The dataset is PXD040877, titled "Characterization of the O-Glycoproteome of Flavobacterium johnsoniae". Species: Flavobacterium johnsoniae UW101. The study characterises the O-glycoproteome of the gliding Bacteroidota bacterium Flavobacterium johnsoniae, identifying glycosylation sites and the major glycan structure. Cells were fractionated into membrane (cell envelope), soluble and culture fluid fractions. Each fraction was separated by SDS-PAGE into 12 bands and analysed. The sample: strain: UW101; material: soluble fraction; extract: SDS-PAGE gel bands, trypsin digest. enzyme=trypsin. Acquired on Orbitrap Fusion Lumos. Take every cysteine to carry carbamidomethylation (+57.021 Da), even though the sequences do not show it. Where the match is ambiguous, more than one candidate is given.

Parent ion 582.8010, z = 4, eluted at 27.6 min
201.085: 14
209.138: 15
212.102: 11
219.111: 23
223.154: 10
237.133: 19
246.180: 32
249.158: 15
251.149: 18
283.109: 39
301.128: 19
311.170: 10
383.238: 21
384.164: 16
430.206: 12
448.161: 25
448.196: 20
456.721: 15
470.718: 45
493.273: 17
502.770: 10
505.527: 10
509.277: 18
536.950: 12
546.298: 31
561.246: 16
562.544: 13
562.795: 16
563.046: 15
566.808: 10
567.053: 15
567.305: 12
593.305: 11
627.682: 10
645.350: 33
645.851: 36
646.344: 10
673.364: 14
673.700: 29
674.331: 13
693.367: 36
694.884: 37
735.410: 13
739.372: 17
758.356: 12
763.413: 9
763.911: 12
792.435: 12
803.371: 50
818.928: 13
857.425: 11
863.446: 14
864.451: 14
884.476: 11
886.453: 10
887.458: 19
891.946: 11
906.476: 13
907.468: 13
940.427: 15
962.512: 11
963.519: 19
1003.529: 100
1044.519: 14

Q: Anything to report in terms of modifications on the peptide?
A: Yes, report oxidation on M1.

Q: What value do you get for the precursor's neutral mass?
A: Applying (m/z − 1.00728) × 4 yields 2327.175 Da.

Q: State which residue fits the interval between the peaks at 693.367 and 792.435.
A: gap=99.068; residue=valine (V); residue mass=99.068

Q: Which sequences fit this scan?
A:
- M[Oxidation]YHLLEHVGTKPNVFYHVK, 0.99

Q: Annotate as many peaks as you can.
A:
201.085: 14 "unassigned"
209.138: 15 "HV-CO internal"
212.102: 11 "PN internal"
219.111: 23 "unassigned"
223.154: 10 "HL-CO internal"
237.133: 19 "HV internal"
246.180: 32 "y2+"
249.158: 15 "unassigned"
251.149: 18 "HL internal"
283.109: 39 "a2+"
301.128: 19 "YH internal"
311.170: 10 "PNV internal"
383.238: 21 "y3+"
384.164: 16 "b3-CH4SO+"
430.206: 12 "unassigned"
448.161: 25 "b3+"
448.196: 20 "FYH internal"
456.721: 15 "unassigned"
470.718: 45 "b7++"
493.273: 17 "HLLE internal"
502.770: 10 "unassigned"
505.527: 10 "unassigned"
509.277: 18 "y13+++"
536.950: 12 "unassigned"
546.298: 31 "y4+"
561.246: 16 "b4+"
562.544: 13 "unassigned"
562.795: 16 "unassigned"
563.046: 15 "unassigned"
566.808: 10 "unassigned"
567.053: 15 "unassigned"
567.305: 12 "unassigned"
593.305: 11 "unassigned"
627.682: 10 "y16+++"
645.350: 33 "y11++"
645.851: 36 "y11++ M+1"
646.344: 10 "unassigned"
673.364: 14 "y17+++"
673.700: 29 "y17+++ M+1"
674.331: 13 "b5+"
693.367: 36 "y5+"
694.884: 37 "y12++"
735.410: 13 "unassigned"
739.372: 17 "b6-CH4SO+"
758.356: 12 "PNVFYH internal"
763.413: 9 "y13++"
763.911: 12 "y13++ M+1"
792.435: 12 "y6+"
803.371: 50 "b6+"
818.928: 13 "y14-H2O++"
857.425: 11 "unassigned"
863.446: 14 "unassigned"
864.451: 14 "unassigned"
884.476: 11 "y15++"
886.453: 10 "unassigned"
887.458: 19 "unassigned"
891.946: 11 "b15++"
906.476: 13 "y7+"
907.468: 13 "unassigned"
940.427: 15 "b7+"
962.512: 11 "unassigned"
963.519: 19 "unassigned"
1003.529: 100 "y8+"
1044.519: 14 "unassigned"

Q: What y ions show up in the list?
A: y2, y3, y4, y5, y6, y7, y8, y11, y12, y13, y15, y16 and y17.

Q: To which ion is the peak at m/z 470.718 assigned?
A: m/z 470.718: b7++, the first 7 residues (MYHLLEH), charge 2+.

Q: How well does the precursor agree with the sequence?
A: From the calculated m/z, 582.8044, an error of -5.8 ppm follows.